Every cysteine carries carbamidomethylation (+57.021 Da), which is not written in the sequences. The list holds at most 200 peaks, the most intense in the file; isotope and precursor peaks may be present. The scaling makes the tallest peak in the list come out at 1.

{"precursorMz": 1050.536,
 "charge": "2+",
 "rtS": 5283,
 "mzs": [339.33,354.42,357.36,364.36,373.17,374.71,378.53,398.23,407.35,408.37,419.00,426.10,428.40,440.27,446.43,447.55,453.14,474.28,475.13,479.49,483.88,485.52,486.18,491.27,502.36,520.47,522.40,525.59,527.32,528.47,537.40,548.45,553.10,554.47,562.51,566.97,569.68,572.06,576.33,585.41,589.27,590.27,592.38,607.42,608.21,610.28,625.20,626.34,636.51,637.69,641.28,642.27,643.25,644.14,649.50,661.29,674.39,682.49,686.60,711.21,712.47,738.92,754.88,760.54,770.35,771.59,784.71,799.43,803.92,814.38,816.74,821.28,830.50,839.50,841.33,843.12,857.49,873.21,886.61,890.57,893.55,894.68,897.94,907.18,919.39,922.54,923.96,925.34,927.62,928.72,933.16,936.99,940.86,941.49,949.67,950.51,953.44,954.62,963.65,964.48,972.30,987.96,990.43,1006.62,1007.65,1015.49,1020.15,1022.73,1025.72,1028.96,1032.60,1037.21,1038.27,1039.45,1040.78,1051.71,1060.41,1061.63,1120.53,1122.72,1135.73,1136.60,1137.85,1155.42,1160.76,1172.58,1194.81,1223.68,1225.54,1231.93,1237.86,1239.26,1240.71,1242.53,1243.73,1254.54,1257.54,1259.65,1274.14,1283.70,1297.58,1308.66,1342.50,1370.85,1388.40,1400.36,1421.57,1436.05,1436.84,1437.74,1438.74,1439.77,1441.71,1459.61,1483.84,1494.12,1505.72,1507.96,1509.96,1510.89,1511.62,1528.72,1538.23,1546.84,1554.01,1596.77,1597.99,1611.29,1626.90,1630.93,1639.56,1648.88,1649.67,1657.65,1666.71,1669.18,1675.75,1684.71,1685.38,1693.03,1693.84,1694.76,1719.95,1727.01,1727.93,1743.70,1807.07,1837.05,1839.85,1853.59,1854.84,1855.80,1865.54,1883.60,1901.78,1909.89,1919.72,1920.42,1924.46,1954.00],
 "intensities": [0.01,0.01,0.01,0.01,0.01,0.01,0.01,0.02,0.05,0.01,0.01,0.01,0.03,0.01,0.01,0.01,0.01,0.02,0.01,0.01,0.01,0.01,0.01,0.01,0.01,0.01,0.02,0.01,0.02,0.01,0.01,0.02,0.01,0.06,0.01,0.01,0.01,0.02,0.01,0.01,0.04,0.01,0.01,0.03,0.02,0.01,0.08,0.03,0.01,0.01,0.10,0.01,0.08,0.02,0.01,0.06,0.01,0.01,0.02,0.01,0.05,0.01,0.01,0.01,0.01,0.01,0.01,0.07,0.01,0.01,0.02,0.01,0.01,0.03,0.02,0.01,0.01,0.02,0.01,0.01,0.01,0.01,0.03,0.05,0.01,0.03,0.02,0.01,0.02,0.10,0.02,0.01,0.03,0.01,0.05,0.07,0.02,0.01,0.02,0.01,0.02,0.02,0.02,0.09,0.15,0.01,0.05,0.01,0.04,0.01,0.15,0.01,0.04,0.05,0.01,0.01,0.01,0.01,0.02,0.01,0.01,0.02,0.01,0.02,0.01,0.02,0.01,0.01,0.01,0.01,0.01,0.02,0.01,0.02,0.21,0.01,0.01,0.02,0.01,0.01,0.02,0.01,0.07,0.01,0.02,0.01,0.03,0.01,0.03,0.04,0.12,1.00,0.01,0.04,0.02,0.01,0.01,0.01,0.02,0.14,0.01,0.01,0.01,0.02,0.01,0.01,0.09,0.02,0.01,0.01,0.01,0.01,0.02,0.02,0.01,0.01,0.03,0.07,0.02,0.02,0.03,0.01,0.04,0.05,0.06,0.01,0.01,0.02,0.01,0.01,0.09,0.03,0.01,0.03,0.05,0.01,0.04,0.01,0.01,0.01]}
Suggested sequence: TVSQSSAPVWEESASFLIR[+6.0201], confident, 99%
Share of listed intensity explained: 41%
Bond coverage: 11 of 18
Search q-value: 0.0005
Protein match: Extended synaptotagmin-1 (Esyt1, Q3U7R1)
Protein positions: 823-841
Species: Mus musculus
Order not fixed by the main ion series: T1-V2, Q4-S5, P8-V9, W10-E11, E12-S13, L17-R19
Fragment ions:
- 398.23: b4-H2O
- 407.35: y3
- 408.37: y3 M+1
- 554.47: y4
- 641.28: y5
- 642.27: y5 M+1
- 643.25: b7-H2O
- 644.14: b7-H2O M+1
- 661.29: b7
- 712.47: y6
- 839.50: b9-H2O
- 907.18: y16++
- 928.72: y8
- 950.51: y17++
- 1039.45: y9-H2O
- 1155.42: b11-NH3
- 1172.58: b11
- 1243.73: y10
- 1439.77: y12
- 1459.61: b14
- 1510.89: y13
- 1597.99: y14
- 1675.75: b16-H2O
- 1693.84: b16
- 1694.76: b16 M+1

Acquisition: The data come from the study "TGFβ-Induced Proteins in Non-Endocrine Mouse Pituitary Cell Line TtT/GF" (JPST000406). The sample derives from Mus musculus. Sample details: strain: TtT/GF; material: cultured cells; silac mix: vehicle (light) and TGFβ (heavy); fraction: fraction 5. Proteins were cut into peptides with trypsin. The mass spectrometer was LTQ Orbitrap. Fragments were measured at unit resolution, so match them within 0.5 m/z.